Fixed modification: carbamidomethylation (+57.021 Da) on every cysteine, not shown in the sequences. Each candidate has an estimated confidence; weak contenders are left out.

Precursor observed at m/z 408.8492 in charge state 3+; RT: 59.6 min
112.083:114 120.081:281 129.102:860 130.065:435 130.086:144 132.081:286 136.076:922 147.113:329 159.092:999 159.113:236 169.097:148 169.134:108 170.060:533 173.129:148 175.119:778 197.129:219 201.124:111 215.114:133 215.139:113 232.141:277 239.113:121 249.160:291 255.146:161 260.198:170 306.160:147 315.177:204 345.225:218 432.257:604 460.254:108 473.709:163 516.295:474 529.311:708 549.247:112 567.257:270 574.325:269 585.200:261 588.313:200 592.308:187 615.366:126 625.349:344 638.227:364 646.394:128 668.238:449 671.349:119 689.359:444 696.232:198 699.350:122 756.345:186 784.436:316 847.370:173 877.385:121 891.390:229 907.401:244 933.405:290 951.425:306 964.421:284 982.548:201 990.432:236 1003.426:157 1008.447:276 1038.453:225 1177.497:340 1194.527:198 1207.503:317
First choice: WSPGTEPSLGR plus a calcium ion in place of two protons (+37.947 Da), site not determined
Confidence in the match: 90%
Alternative assignments: n/a
Source protein: Uncharacterized protein (g.26810, A0A1B6GKN5) | Residues: 121-131
Peak labels: [(159.092, "imm W"), (175.119, "y1"), (215.114, "y2-NH3"), (232.141, "y2"), (345.225, "y3"), (432.257, "y4"), (529.311, "y5"), (668.238, "a6"), (696.232, "b6"), (933.405, "y9-H2O"), (951.425, "y9"), (1038.453, "y10")]

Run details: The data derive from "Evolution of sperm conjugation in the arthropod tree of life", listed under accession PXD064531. The sample: organism: Cuerna striata; material: spermatostyles (pooled from several males); extract: SDS-PAGE gel slice, in-gel tryptic digest; fraction: gel slice 2. Digested with trypsin. These spectra were measured on Orbitrap Fusion Lumos.